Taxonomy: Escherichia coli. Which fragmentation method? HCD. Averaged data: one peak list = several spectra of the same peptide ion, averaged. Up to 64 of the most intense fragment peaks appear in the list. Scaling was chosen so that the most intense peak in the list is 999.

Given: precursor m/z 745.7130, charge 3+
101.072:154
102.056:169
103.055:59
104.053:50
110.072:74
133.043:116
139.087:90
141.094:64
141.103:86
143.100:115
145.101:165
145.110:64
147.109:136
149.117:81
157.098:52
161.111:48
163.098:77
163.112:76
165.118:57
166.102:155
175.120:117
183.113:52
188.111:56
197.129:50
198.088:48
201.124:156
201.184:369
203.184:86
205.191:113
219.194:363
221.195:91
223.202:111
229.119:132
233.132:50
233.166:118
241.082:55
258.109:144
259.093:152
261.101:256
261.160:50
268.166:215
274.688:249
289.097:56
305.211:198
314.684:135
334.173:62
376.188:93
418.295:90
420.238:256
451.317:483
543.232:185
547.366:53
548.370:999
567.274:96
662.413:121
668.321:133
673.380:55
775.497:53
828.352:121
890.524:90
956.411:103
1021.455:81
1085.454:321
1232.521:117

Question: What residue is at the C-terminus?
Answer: Lysine, symbol K.

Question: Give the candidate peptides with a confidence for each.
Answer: (itraq8)-DM(ox)TC(cam)QEFIDLNPK(itraq8)
Match confidence: high, 99%
Close rivals: none

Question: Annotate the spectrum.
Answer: 451.32 y1 +K(itraq8), 548.37 y2 +P, 274.69 y2^2, 662.41 y3 +N, 775.50 y4 +L, 890.52 y5 +D, 420.24 b1 +(itraq8)-D, 567.27 b2 +M(ox), 668.32 b3 +T, 828.35 b4 +C(cam), 956.41 b5 +Q, 1085.45 b6 +E, 1232.52 b7 +F, 1021.46 b6-64, 376.19 internal-FID, 101.07 imm. Q, 102.06 imm. E, 104.05 imm. M, 133.04 imm. C(cam), 305.21 cleaved tag